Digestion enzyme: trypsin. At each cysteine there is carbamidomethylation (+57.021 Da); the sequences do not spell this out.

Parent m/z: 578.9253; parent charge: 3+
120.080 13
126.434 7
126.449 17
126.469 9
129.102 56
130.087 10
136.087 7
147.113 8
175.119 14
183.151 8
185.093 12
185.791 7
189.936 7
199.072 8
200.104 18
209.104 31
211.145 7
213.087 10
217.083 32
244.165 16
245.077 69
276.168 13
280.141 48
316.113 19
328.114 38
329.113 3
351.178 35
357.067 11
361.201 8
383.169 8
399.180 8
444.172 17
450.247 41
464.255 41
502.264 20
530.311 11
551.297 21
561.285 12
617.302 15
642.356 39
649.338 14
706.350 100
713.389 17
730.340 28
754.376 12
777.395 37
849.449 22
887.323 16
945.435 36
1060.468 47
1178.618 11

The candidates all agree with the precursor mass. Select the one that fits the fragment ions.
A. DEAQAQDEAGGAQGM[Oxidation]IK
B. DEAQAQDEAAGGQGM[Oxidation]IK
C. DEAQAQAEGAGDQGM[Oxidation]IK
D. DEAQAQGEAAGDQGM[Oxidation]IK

The peptide is DEAQAQDEAAGGQGM[Oxidation]IK (B). Matches (b and y ions) = 7 for A, 9 for B, 5 for C and 5 for D.

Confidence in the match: 0.99
Matched peaks:
147.11  y1 +K
464.26  y4 +GM[Oxidation]I
649.34  y6 +GQ
706.35  y7 +G
777.40  y8 +A
245.08  b2 +DE
316.11  b3 +A
444.17  b4 +Q
887.32  b8
129.10  y1-18
130.09  y1-17
642.36  y7-64
713.39  y8-64
217.08  a2
200.10  internal AAG